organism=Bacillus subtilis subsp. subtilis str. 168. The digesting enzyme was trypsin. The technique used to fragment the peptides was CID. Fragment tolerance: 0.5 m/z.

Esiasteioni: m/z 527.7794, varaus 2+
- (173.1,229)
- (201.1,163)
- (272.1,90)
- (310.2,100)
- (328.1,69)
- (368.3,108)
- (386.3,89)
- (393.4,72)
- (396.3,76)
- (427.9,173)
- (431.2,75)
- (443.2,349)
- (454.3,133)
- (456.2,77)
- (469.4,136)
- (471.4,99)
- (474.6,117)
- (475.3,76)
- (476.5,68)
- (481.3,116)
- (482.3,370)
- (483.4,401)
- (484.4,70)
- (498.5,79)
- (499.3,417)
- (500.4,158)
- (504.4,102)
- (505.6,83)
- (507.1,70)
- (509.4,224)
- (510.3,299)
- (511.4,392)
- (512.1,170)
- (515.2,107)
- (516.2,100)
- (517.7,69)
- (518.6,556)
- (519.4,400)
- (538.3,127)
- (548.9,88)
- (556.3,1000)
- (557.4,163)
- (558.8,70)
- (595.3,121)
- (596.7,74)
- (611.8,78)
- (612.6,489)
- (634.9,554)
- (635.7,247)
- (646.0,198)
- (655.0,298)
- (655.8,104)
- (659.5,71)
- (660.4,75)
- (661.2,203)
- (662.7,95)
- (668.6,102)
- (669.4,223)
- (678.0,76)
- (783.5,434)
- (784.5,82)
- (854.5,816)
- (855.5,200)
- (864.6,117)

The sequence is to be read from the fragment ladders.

Precursor: m/z 527.7794; charge: 2+; neutral mass: 1053.544 Da.

Starting from water plus a proton (19.018), the y series reads from the C-terminus:
y(n) 328.1: +309.1 = a stretch of undetermined residues
y(n) 443.2: +115.1 = D
y(n) 556.3: +113.1 = L/I
y(n) 669.4: +113.1 = L/I
y(n) 783.5: +114.1 = N
y(n) 854.5: +71.0 = A
Final y -> MH+: 200.1 = a mass that would fit A + E, or L/I + S, or T + V

b-ion ladder, read starting at the N-terminus, from a single proton (1.007):
b2 201.1: +200.1 = a mass that would fit A + E, or L/I + S, or T + V
b3 272.1: +71.0 = A
b4 386.3: +114.2 = N
b5 499.3: +113.0 = L/I
b(n) 864.6: +365.3 = a stretch of undetermined residues
Delta mass, final b ion to full peptide (MH+ minus water): 171.9 = a mass that would fit A + T, or D + G

Across the two ladders, b 864.6 to the complement of y 328.1: 137.1 = H

So far the sequence reads <gap 200.1>ANLLDH<gap 171.9>, with masses in place of the unread parts. Each L may be isoleucine.

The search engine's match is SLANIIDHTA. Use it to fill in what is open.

SL accounts for the 200.1 gap (calc. 200.116).
TA accounts for the 171.9 gap (calc. 172.085).
Calculated mass 1053.545 Da; observed 1053.544 Da.

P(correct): 99%
Explained peaks: 173.1 -> a2 or y2-H2O, 201.1 -> b2, 272.1 -> b3, 310.2 -> y3-H2O, 328.1 -> y3, 368.3 -> b4-H2O, 386.3 -> b4, 427.9 -> y8^2, 443.2 -> y4, 481.3 -> b5-H2O, 482.3 -> b5-NH3, 483.4 -> b9^2, 499.3 -> b5, 500.4 -> b5 13C, 518.6 -> p-H2O^2, 538.3 -> y5-H2O, 556.3 -> y5, 557.4 -> y5 13C, 595.3 -> b6-NH3, 669.4 -> y6, 783.5 -> y7, 784.5 -> y7 13C, 854.5 -> y8, 855.5 -> y8 13C, 864.6 -> b8